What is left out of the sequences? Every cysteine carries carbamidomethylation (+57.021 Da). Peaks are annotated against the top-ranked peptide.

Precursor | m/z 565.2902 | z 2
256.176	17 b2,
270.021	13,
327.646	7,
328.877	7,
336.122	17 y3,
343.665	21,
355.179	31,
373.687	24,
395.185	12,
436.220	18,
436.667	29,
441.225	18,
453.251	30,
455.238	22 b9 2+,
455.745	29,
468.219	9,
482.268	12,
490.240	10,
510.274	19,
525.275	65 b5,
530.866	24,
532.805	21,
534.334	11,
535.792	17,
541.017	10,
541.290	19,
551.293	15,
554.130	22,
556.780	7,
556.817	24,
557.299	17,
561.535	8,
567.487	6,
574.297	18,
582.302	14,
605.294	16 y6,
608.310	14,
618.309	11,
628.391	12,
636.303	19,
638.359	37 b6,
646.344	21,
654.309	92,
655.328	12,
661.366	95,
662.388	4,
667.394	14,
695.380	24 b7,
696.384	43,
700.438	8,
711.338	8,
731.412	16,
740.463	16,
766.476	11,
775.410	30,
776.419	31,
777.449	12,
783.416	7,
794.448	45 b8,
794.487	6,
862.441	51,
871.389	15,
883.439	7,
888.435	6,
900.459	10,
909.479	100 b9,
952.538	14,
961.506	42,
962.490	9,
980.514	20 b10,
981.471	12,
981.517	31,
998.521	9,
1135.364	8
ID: VRPGDLGVDAM, probability 0.99
Formula: C47H80N14O16S
Calculated mass: 1128.5597 Da
Source protein: Probable glycine dehydrogenase (decarboxylating) subunit 2 (gcvPB, Q9A354)
Residues: 280-290
Species: Caulobacter vibrioides
Precursor neutral mass: 1128.566 Da
Cleavage: one end was not made by the enzyme
Residues the ladder does not order: V1-R2, P3-D5

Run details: Species: Caulobacter vibrioides NA1000. Peptides were generated by digestion with trypsin. Instrument for these spectra: timsTOF Pro.